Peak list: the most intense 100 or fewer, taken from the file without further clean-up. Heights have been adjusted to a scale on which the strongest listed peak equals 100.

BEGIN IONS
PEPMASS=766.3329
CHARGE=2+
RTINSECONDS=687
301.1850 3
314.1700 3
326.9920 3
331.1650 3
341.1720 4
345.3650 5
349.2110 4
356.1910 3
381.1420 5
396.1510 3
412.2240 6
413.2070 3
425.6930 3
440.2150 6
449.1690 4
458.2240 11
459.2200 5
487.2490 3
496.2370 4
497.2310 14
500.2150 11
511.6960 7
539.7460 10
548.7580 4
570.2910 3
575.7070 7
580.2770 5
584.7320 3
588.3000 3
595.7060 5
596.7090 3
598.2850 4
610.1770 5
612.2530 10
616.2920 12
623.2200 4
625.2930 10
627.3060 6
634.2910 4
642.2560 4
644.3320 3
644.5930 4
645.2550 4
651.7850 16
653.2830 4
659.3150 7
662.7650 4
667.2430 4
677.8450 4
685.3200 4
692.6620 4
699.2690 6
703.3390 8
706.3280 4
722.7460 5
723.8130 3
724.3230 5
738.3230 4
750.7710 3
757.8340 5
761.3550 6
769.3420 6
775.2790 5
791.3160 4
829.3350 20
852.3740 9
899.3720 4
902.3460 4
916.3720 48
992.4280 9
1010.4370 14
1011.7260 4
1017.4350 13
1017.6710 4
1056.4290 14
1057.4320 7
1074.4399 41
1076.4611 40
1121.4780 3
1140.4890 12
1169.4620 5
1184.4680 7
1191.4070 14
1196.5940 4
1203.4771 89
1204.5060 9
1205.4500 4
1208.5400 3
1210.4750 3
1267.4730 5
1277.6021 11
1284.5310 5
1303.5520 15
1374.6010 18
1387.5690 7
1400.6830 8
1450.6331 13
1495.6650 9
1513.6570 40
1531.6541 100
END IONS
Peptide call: GTAVEGTSGM(ox)EM(ox)TTK (confident)
Mods: oxidation on M10 and oxidation on M12
Theoretical neutral mass: 1530.6542 Da
Error: -1.9 ppm
Intensity explained: 48%
Backbone bonds with an ion: 10 of 14
From protein: Desmoglein-3 (DSG3, P32926)
Position in protein: 710-724
Protein's organism: Homo sapiens
Marked peaks: 349.2110 y3; 440.2150 b5-H2O; 458.2240 b5; 496.2370 y4; 497.2310 b6-H2O; 500.2150 y9-H2O++; 588.3000 a7; 598.2850 b7-H2O; 616.2920 b7; 625.2930 y5; 651.7850 y12++; 685.3200 b8-H2O; 703.3390 b8; 757.8340 prec-NH3++; 829.3350 y7; 852.3740 y8-CH4SO; 916.3720 y8; 1017.4350 y9; 1056.4290 y10-H2O; 1057.4320 y10-H2O iso1; 1074.4399 y10; 1203.4771 y11; 1284.5310 b13; 1531.6541 prec

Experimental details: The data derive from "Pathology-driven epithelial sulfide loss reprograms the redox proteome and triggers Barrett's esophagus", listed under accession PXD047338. Sample source (organism): Homo sapiens. The study examines protein persulfidation and total proteome changes in esophageal epithelium across healthy squamous, reflux-exposed (GERD) and metaplastic (Barrett's esophagus) tissue from patients. Experimental models altering hydrogen sulfide levels are also used. Sample conditions: material: esophageal biopsy. Cleaved with trypsin. Spectrometer: timsTOF Pro 2.